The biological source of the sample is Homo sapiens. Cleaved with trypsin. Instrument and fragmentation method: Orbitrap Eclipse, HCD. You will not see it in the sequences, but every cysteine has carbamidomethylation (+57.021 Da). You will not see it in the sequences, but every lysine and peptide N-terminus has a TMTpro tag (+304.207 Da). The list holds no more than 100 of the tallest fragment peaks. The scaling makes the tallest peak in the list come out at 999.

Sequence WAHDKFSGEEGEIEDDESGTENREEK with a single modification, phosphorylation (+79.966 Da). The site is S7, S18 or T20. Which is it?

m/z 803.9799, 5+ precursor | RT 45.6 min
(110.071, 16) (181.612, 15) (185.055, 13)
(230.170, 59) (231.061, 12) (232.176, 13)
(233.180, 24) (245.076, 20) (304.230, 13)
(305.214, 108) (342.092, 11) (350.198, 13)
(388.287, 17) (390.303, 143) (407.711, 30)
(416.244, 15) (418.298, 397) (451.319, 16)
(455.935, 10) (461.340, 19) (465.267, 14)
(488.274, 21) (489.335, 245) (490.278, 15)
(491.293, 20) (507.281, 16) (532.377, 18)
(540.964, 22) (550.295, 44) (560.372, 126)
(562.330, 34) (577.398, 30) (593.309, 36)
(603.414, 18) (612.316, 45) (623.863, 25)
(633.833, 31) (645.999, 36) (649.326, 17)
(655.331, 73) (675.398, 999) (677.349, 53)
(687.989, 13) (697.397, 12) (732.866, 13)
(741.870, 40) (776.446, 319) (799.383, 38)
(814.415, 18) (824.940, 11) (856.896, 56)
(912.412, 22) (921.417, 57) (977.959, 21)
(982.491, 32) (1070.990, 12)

A fit to y9++ at 677.349, y12++ at 856.896 and y13++ at 921.417 is obtained with S7 and not with S18. Evidence: y9++ at 677.349, y12++ at 856.896 and y13++ at 921.417. Fits S7. Does not fit T20. With the modification at S7, the peptide reads WAHDKFS[+79.9663]GEEGEIEDDESGTENREEK.

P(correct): 0.99
What each peak is: imm. H 110.071 | intact tag 305.214 | b3++ 350.198 | b4++ 407.711 | b5+++ 416.244 | y1 451.319 | b6+++ 465.267 | y5++ 490.278 | b1 491.293 | b2 562.330 | b5++ 623.863 | y8++ 633.833 | y9++ 677.349 | b12+++ 687.989 | b6++ 697.397 | y10-H2O++ 732.866 | y10++ 741.870 | y11++ 799.383 | b4 814.415 | b9-H3PO4++ 824.940 | y12++ 856.896 | y13-H2O++ 912.412 | y13++ 921.417 | y14++ 977.959 | b12-H3PO4++ 982.491 | y16++ 1070.990